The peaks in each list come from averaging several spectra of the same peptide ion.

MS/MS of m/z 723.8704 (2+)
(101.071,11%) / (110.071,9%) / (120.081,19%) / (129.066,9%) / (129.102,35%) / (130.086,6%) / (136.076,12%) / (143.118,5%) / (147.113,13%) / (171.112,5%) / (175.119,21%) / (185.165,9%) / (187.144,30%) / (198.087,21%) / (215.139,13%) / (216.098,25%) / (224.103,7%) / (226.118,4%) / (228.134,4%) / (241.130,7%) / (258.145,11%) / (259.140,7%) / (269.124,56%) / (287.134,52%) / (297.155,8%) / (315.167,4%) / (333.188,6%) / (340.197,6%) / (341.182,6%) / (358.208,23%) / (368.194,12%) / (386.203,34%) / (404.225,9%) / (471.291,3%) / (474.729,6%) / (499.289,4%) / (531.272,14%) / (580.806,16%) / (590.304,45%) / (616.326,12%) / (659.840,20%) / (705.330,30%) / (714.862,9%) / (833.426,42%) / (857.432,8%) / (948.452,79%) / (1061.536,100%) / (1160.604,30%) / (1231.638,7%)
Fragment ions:
175.119: y1+ +R
333.188: y3+ +SA
404.225: y4+ +A
590.304: y5+ +W
705.330: y6+ +D
833.426: y7+ +K
948.452: y8+ +D
474.729: y8++
1061.536: y9+ +I
531.272: y9++
1160.604: y10+ +V
580.806: y10++
1231.638: y11+ +A
616.326: y11++
659.840: y12++ +S
129.066: b2+ +GA
216.098: b3+ +S
287.134: b4+ +A
386.203: b5+ +V
499.289: b6+ +I
857.432: b9+ +DKD
198.087: b3-H2O+
269.124: b4-H2O+
368.194: b5-H2O+
101.071: a2+
259.140: a4+
358.208: a5+
471.291: a6+
714.862: p-H2O++
143.118: internal AV-CO
171.112: internal AV
258.145: internal SAV
Sequences that fit:
1) GASAVIDKDWASAR 99%
Formula: C62H99N19O21; Matched intensity: 79%

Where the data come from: The biological material was derived from Escherichia coli. Frag. method: HCD.